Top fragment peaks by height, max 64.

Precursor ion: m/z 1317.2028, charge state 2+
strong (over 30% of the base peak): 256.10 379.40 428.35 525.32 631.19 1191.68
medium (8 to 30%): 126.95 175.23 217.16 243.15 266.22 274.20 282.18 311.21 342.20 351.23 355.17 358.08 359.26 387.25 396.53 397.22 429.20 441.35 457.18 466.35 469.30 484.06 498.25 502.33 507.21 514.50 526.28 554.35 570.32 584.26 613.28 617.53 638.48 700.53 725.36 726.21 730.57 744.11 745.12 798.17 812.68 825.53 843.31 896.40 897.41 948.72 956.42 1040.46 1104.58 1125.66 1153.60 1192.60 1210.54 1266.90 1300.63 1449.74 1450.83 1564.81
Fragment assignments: 428.35: y(4); 525.32: y(5); 638.48: y(6); 948.72: y(9); 1104.58: y(10); 1191.68: y(11); 1449.74: y(13); 725.36: y(13)^2; 1564.81: y(14); 274.20: b(3); 387.25: b(4); 631.19: b(6); 744.11: b(7); 843.31: b(8); 956.42: b(9); 243.15: y(2)-17; 507.21: y(5)-18; 126.95: b(2)-18; 256.10: b(3)-18; 498.25: b(5)-18; 613.28: b(6)-18; 825.53: b(8)-18; 526.28: y(5) isotope; 1192.60: y(11) isotope
Possible sequences:
* GSEIEDLVLLDEESRPVNLPPALK - 99%
Modified residues: none
Cleavages seen: 14 of 23
Protein match: CDKN2A-interacting protein (CDKN2AIP, Q9NXV6)
Location: 551-574
Precursor neutral mass: 2632.391 Da

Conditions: Sample source (organism): Homo sapiens. Proteins were cut into peptides with trypsin. MS instrument: Q Exactive HF | fragmentation: HCD. Expect fragment mass errors of up to 0.5 m/z.